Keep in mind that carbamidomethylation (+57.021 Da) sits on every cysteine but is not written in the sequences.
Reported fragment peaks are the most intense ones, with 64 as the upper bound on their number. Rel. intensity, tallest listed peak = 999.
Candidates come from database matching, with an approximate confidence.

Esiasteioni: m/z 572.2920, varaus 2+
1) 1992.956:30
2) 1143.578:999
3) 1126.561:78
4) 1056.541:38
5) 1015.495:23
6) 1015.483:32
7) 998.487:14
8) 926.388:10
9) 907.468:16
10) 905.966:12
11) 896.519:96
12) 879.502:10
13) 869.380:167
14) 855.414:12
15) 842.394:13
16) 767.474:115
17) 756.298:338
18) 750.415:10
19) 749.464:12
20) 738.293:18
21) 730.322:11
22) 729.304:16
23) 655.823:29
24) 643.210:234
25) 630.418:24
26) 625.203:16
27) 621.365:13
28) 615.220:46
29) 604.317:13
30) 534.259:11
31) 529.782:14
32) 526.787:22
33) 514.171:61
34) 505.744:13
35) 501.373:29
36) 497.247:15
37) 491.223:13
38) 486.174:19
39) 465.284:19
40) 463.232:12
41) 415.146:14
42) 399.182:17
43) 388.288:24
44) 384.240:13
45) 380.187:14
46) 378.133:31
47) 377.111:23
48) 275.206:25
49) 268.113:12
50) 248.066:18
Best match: SCEHELLKK
Confidence in the match: 99%
Calculated monoisotopic mass: 1142.5754 Da
Intensity explained: 81%
Bonds covered: 7 of 8
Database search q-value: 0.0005
Source protein: Cysteine-rich secretory protein 1 (Crisp1, Q03401)
Observed mass: 1142.569 Da
Assigned peaks:
275.206 → y2
388.288 → y3
501.373 → y4
630.418 → y5
767.474 → y6
384.240 → y6^2
896.519 → y7
1056.541 → y8
248.066 → b2
377.111 → b3
514.171 → b4
643.210 → b5
756.298 → b6
869.380 → b7
749.464 → y6-H2O
879.502 → y7-NH3
625.203 → b5-H2O
738.293 → b6-H2O
486.174 → a4
615.220 → a5
1143.578 → precursor

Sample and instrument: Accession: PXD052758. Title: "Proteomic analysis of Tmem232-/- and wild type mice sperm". Taxonomy: Mus musculus. Sample conditions: material: sperm from caudal epididymis; time: 8 weeks old; multiplexed genotypes: Tmem232 knockout and wild type. Digestion: trypsin. Acquired on timsTOF Pro. Multiply charged fragments may be listed at their singly charged m/z, since the data were charge-deconvoluted.